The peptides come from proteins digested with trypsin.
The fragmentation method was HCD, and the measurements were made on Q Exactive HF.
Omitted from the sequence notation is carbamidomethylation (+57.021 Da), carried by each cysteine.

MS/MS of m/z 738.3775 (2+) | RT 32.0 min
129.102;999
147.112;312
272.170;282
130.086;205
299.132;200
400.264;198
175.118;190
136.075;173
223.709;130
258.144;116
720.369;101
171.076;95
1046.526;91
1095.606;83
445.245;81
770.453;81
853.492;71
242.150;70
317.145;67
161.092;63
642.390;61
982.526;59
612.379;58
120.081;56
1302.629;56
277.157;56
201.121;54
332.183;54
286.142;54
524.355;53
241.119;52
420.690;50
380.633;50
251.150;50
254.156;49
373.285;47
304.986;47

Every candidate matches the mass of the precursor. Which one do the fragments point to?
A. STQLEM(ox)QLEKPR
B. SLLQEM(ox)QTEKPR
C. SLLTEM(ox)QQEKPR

It is A, STQLEM(ox)QLEKPR. Matched b and y ions by option: 7 for A, 4 for B and 4 for C.

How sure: 99%
Peaks accounted for: a(2) = 161.092; b(2)-H2O = 171.076; y(1) = 175.118; y(2) = 272.170; b(3)-H2O = 299.132; b(3) = 317.145; y(3) = 400.264; y(5) = 642.390; y(6) = 770.453; y(7)-CH4SO = 853.492; y(8)-CH4SO = 982.526; y(8) = 1046.526; y(9)-CH4SO = 1095.606